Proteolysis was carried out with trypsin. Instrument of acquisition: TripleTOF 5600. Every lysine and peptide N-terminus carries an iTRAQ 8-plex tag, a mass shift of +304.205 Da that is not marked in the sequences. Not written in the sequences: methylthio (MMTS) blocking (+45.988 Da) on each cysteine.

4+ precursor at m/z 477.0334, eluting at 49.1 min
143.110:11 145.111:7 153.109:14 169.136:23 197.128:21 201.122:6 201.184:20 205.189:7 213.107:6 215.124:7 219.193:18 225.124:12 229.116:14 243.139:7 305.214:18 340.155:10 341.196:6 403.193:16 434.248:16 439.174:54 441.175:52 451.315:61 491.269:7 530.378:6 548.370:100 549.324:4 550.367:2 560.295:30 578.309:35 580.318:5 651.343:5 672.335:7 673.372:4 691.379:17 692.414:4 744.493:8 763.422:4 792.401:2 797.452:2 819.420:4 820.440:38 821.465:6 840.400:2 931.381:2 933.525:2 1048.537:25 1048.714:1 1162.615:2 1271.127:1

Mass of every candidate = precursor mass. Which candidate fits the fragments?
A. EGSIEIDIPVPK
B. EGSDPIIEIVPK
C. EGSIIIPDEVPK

A - EGSIEIDIPVPK.

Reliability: 99%
Labelled peaks: y1 at 451.315; y2 at 548.370; y4 at 744.493; b1 at 434.248; b2 at 491.269; b3 at 578.309; b5 at 820.440; b6 at 933.525; b7 at 1048.537; b3-H2O at 560.295; b4-H2O at 673.372; int PV at 197.128; int SI at 201.122; int ID at 229.116; intact tag at 305.214